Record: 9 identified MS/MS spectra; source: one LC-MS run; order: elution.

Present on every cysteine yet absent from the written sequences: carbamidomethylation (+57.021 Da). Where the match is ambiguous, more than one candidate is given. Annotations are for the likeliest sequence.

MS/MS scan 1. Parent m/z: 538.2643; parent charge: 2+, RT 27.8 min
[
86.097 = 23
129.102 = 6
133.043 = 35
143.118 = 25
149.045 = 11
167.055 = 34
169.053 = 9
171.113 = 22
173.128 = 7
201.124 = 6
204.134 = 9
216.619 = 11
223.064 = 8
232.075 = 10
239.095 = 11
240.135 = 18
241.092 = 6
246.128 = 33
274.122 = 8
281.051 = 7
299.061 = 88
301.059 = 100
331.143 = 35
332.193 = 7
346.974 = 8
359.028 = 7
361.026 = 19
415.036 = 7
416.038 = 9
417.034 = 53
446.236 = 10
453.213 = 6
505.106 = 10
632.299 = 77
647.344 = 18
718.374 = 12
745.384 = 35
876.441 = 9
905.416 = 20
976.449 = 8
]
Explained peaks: 204.13: y2 | 332.19: y4 | 446.24: y5 | 632.30: y7 | 745.38: y8 | 905.42: y9 | 453.21: y9²⁺ | 976.45: y10 | 171.11: b2 | 331.14: b3 | 129.10: y1-H2O | 143.12: a2 | 86.10: Imm-L/I | 133.04: Imm-C(cam)
Assignment: VACIGENGAGK
Certainty: high
Elemental formula: C43H74N14O16S | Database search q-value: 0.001 | Neutral mass: 1074.514 Da

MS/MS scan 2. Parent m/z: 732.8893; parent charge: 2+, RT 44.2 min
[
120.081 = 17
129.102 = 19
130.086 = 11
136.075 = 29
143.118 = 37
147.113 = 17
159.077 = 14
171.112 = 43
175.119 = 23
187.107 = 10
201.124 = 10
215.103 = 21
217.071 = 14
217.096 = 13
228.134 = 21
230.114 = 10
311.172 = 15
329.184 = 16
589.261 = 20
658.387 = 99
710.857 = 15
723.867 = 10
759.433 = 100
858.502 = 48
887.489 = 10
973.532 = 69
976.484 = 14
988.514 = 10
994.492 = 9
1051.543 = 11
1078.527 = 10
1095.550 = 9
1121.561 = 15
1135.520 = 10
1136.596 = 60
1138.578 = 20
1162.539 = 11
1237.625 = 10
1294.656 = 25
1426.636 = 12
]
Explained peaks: 175.12: y1 | 658.39: y6 | 759.43: y7 | 858.50: y8 | 973.53: y9 | 1136.60: y10 | 1237.63: y11 | 1294.66: y12 | 171.11: b2 | 228.13: b3 | 329.18: b4 | 311.17: b4-H2O | 589.26: b6-H2O | 143.12: a2 | 159.08: int GT | 187.11: int SV | 201.12: int VT | 215.10: int DV | 230.11: int AGT | 136.08: Imm-Y
Assignment: VAGTYDVTPISSVR
Certainty: high
Elemental formula: C64H105N17O22 | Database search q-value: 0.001 | Neutral mass: 1463.764 Da

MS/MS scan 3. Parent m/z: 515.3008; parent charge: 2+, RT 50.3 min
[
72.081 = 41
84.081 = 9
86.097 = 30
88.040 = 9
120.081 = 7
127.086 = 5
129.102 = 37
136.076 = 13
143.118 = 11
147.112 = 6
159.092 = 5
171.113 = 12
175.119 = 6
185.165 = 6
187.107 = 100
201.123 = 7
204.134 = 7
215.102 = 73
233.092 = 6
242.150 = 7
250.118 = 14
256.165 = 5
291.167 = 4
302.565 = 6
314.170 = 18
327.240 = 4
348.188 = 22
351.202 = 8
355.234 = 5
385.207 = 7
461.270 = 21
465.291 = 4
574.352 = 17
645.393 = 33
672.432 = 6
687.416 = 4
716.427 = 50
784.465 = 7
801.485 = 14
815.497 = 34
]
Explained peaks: 147.11: y1 | 291.17: y3 | 348.19: y4 | 461.27: y5 | 574.35: y6 | 645.39: y7 | 716.43: y8 | 815.50: y9 | 215.10: b2 | 314.17: b3 | 385.21: b4 | 129.10: y1-H2O | 88.04: a1 | 187.11: a2 | 143.12: int VA-CO | 171.11: int VA | 242.15: int VAA | 256.17: int AAI | 355.23: int VAAI | 72.08: Imm-V | 84.08: Imm-K-NH3 | 86.10: Imm-L/I
Assignment: DVVAAIIGGSK
Certainty: high
Elemental formula: C45H80N12O15 | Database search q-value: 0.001 | Neutral mass: 1028.587 Da

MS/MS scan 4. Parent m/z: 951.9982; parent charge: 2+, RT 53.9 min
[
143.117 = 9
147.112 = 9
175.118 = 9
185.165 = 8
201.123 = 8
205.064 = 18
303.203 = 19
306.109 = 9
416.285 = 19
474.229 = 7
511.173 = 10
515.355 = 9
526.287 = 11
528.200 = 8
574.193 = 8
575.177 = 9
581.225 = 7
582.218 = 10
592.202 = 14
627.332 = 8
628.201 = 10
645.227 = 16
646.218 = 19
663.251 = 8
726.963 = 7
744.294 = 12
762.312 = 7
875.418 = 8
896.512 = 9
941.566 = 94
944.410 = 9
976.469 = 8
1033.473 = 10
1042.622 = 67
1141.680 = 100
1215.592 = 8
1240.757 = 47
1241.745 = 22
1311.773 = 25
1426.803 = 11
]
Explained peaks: 147.11: y1 | 303.20: y3 | 416.29: y4 | 515.36: y5 | 941.57: y9 | 1042.62: y10 | 1141.68: y11 | 1240.76: y12 | 1311.77: y13 | 1426.80: y14 | 205.06: b2 | 306.11: b3 | 592.20: b6 | 762.31: b8 | 528.20: b6-CH4SO | 574.19: b6-H2O | 575.18: b6-NH3 | 645.23: b7-H2O | 646.22: b7-NH3 | 744.29: b8-H2O | 944.41: b10-H2O | 201.12: int VT | 526.29: int PSLEV
Assignment: M[Oxidation]GTGNDAVVTPSLEVIGVK
Certainty: high
Elemental formula: C81H139N21O29S | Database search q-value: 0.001 | Neutral mass: 1901.982 Da

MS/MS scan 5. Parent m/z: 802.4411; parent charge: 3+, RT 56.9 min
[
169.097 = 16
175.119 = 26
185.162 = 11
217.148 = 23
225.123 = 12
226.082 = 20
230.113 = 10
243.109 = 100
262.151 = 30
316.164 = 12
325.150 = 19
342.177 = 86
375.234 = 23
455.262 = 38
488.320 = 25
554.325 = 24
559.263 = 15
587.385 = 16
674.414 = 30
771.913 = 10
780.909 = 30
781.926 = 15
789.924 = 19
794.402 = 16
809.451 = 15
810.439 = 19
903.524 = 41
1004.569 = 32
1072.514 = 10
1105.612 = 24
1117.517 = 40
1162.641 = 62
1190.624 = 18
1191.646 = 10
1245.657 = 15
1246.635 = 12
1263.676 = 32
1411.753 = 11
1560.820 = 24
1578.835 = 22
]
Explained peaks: 175.12: y1 | 262.15: y2 | 375.23: y3 | 488.32: y4 | 587.39: y5 | 674.41: y6 | 903.52: y8 | 1004.57: y9 | 1105.61: y10 | 1162.64: y11 | 1263.68: y12 | 1578.84: y15 | 789.92: y15²⁺ | 243.11: b2 | 342.18: b3 | 455.26: b4 | 554.33: b5 | 1245.66: y12-H2O | 1560.82: y15-H2O | 780.91: y15-H2O²⁺ | 226.08: b2-NH3 | 325.15: b3-NH3 | 809.45: b8-H2O | 810.44: b8-NH3 | 169.10: int AP | 230.11: int TQ | 316.16: int PAF
Assignment: NQVLVTTAPAFTGTTTQSVLLSR
Certainty: high
Elemental formula: C105H177N29O35 | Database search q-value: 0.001 | Neutral mass: 2404.301 Da

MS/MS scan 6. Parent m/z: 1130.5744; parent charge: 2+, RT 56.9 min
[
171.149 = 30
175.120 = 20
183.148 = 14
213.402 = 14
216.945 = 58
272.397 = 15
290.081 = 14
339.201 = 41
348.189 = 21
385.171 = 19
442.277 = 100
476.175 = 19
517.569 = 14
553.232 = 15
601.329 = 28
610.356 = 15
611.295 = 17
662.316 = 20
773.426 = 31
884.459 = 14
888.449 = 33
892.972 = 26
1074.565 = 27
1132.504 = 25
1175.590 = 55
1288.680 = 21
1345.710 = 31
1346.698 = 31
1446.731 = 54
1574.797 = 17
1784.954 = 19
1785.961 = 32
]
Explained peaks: 175.12: y1 | 442.28: y4 | 773.43: y7 | 888.45: y8 | 1074.57: y10 | 1175.59: y11 | 1288.68: y12 | 1345.71: y13 | 1446.73: y14 | 1574.80: y15 | 1784.95: y17 | 892.97: y17²⁺ | 476.18: b4 | 884.46: y17-NH3²⁺ | 339.20: int PLQ | 1785.96: y17+i
Assignment: SVCEPLQTGITSVDAM[Oxidation]IPIGR
Certainty: high
Elemental formula: C95H162N26O33S2 | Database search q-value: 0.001 | Neutral mass: 2259.134 Da

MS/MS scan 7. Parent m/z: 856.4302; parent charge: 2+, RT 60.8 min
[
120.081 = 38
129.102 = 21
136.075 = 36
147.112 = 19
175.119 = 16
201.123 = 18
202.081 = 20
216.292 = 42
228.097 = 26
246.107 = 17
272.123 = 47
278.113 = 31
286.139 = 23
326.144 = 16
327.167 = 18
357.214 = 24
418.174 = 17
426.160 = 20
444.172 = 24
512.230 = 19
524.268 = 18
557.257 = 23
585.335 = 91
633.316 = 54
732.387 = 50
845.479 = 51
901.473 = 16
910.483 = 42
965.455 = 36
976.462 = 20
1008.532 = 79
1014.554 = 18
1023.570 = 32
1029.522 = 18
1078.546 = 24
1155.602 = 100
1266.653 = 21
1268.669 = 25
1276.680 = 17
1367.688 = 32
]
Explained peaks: 147.11: y1 | 633.32: y6 | 732.39: y7 | 845.48: y8 | 1008.53: y9 | 1155.60: y10 | 272.12: b3 | 444.17: b5 | 557.26: b6 | 129.10: y1-H2O | 426.16: b5-H2O | 286.14: int GDI | 120.08: Imm-F | 136.08: Imm-Y
Assignment: GDVGDIFYIVNEGSVK
Certainty: high
Elemental formula: C77H118N18O26 | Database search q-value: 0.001 | Neutral mass: 1710.846 Da

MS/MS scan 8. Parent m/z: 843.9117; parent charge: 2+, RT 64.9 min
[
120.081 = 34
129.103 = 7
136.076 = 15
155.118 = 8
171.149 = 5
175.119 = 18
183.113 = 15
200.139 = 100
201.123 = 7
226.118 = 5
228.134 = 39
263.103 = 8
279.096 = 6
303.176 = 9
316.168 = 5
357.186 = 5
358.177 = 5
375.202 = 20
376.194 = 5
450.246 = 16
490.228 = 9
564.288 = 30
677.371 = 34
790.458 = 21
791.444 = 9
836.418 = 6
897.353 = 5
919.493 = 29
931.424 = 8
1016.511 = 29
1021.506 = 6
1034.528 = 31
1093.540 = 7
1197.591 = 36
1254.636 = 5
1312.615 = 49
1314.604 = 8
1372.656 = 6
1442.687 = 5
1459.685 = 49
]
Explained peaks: 175.12: y1 | 303.18: y2 | 450.25: y3 | 564.29: y4 | 677.37: y5 | 790.46: y6 | 919.49: y7 | 1034.53: y8 | 1197.59: y9 | 1312.62: y10 | 1459.69: y11 | 228.13: b2 | 375.20: b3 | 490.23: b4 | 897.35: b7 | 1016.51: y8-H2O | 357.19: b3-H2O | 358.18: b3-NH3 | 200.14: a2 | 263.10: int FD | 279.10: int DY | 120.08: Imm-F | 136.08: Imm-Y
Assignment: NLFDYDEILNFQR
Certainty: high
Elemental formula: C77H111N19O24 | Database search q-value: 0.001 | Neutral mass: 1685.809 Da

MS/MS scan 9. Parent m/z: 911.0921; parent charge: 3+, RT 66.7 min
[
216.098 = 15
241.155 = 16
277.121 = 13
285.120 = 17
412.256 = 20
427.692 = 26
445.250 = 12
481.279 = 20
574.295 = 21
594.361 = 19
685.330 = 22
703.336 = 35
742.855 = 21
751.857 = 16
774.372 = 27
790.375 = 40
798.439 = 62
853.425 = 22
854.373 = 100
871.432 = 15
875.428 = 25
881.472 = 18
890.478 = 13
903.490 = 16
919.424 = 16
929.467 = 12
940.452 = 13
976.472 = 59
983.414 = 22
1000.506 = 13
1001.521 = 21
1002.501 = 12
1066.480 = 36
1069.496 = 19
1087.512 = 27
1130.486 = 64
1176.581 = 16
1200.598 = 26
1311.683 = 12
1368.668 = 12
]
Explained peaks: 854.37: y7 | 427.69: y7²⁺ | 983.41: y8 | 1130.49: y9 | 685.33: b6 | 871.43: b8 | 1087.51: b10 | 1200.60: b11 | 751.86: b14²⁺ | 790.38: y7-CH4SO | 919.42: y8-CH4SO | 853.43: b8-H2O | 940.45: b9-H2O | 1069.50: b10-H2O | 742.86: b14-H2O²⁺
Assignment: AFHESLSVSEITNSVFEPTNM[Oxidation]M[Oxidation]TK
Certainty: fairly high
Elemental formula: C117H183N29O42S2 | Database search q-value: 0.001 | Neutral mass: 2730.254 Da

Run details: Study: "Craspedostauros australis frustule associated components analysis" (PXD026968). Taxonomy: Craspedostauros australis. Sample conditions: material: frustule (cell wall) extract. The proteins were cleaved with trypsin. Tandem mass spectra were obtained on Q Exactive HF.